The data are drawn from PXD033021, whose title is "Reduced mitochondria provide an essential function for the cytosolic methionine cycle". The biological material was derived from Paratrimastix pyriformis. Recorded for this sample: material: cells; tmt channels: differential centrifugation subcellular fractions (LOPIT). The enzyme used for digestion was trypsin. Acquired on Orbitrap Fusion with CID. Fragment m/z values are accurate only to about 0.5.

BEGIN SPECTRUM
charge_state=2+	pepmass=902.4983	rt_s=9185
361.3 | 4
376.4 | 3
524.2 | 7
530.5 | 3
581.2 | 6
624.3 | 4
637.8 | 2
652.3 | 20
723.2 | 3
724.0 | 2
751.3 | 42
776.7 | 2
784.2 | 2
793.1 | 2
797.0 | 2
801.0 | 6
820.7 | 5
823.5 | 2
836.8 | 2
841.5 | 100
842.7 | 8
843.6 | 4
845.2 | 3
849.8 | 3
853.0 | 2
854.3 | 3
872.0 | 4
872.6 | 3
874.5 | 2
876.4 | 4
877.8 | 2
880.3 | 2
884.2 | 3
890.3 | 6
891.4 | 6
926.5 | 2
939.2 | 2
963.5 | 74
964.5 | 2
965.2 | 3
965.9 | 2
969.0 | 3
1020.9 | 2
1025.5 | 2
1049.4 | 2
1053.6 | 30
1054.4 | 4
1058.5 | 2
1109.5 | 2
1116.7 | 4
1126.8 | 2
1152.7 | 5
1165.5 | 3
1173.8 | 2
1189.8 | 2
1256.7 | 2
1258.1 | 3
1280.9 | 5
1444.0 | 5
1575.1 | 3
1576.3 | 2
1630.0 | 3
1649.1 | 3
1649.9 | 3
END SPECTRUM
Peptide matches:
1. [TMT6plex]-MYGAVPDPLTLLER, probability 0.99
Precursor mass error: +0.9 ppm; Backbone bonds with an ion: 8 of 13; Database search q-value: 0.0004; Protein match: non-specific serine/threonine protein kinase (PAPYR_2019, A0ABQ8UV66); Residues: 1669-1682; Protein's organism: Paratrimastix pyriformis; Stretches of unproven order: P6-D7, P8-L9, T10-E13
Peaks accounted for:
361.3,b1
524.2,b2
581.2,b3
624.3,a4
652.3,b4
751.3,b5
823.5,y7-H2O
841.5,y7
963.5,b7
964.5,b7 M+1
1053.6,y9
1152.7,y10
1173.8,b9
1256.7,b10-H2O
1444.0,y13
1630.0,b13